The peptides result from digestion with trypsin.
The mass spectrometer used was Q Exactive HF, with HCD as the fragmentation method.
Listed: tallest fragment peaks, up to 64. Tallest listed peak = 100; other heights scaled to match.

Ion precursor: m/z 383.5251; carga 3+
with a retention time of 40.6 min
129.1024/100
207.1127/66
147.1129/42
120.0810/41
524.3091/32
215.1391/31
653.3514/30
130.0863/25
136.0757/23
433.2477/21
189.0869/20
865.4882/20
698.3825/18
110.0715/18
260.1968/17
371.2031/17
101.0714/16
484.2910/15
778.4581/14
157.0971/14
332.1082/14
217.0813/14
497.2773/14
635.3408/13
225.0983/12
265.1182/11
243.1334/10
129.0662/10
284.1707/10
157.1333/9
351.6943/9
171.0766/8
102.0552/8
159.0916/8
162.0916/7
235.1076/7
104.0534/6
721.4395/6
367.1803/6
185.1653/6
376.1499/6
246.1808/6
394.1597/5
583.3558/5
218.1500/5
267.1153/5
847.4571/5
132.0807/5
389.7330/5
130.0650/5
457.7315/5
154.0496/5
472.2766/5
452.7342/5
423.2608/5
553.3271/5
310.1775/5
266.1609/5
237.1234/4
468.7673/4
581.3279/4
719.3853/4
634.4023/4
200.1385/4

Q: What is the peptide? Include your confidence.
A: SFSEDVISHK
Confidence in the match: 99%

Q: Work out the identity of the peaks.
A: y1 (147.1129) | y2 (284.1707) | y3 (371.2031) | y4 (484.2910) | y5 (583.3558) | y6 (698.3825) | y8++ (457.7315) | b2 (235.1076) | y1-H2O (129.1024) | y1-NH3 (130.0863) | y2-H2O (266.1609) | a2 (207.1127) | SED internal (332.1082) | immonium E (102.0552) | immonium H (110.0715) | immonium F (120.0810)
Looks chimeric with: GVGASGSFRLAK/3 at m/z 383.88, with b2 (157.0971) | y2 (218.1500) | y5 (634.4023) | y6 (721.4395) | y7 (778.4581) | y8 (865.4882)